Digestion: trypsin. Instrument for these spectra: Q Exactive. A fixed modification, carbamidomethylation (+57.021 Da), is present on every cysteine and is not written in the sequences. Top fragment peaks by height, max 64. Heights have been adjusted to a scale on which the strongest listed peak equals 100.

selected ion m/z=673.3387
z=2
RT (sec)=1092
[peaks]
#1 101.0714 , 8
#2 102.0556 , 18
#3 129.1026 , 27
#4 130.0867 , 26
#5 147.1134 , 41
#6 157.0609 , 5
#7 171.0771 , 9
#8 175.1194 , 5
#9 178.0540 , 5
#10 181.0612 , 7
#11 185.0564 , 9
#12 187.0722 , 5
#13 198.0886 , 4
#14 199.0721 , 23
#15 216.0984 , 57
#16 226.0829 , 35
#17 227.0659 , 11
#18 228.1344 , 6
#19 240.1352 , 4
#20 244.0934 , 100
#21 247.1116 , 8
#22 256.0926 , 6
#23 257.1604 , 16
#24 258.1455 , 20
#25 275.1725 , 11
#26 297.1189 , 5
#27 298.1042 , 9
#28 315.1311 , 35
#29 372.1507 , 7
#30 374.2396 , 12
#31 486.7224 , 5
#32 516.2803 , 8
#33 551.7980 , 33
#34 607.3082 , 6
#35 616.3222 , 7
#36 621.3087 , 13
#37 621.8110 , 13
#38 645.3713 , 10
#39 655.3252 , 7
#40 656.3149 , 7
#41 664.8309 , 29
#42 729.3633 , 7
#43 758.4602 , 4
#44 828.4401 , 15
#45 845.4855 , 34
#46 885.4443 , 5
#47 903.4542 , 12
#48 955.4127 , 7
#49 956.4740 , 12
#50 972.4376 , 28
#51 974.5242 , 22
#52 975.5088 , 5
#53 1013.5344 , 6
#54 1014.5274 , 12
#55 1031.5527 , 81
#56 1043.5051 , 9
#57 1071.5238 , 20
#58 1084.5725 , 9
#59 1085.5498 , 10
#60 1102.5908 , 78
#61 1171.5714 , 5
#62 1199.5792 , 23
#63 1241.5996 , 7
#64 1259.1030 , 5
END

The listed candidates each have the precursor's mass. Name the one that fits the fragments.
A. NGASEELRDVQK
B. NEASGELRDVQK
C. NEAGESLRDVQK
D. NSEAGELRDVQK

C
b and y ions matched: 10 for A, 16 for B, 19 for C and 10 for D.

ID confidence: very high
Fragment ions:
b2 244.0934
y9 1031.5527
y10 1102.5908
a2 216.0984
y1 147.1134
b3 315.1311
b2-18 226.0829
y7 845.4855
y10^2 551.7980
prec-17^2 664.8309
b9 972.4376
y1-18 129.1026
y1-17 130.0867
b11 1199.5792
y8 974.5242
b10 1071.5238
y2-17 258.1455
immonium E 102.0556
y2-18 257.1604
y3 374.2396
y9-17 1014.5274
b2-17 227.0659
y2 275.1725
y10-17 1085.5498
y5 645.3713
b3-17 298.1042
y10-18 1084.5725
immonium Q 101.0714
y9^2 516.2803
b9-17 955.4127
y11^2 616.3222
b4 372.1507
y9-18 1013.5344
int VQ 228.1344
y11-18^2 607.3082
b3-18 297.1189
int GE 187.0722
b9^2 486.7224
a11 1171.5714
y6 758.4602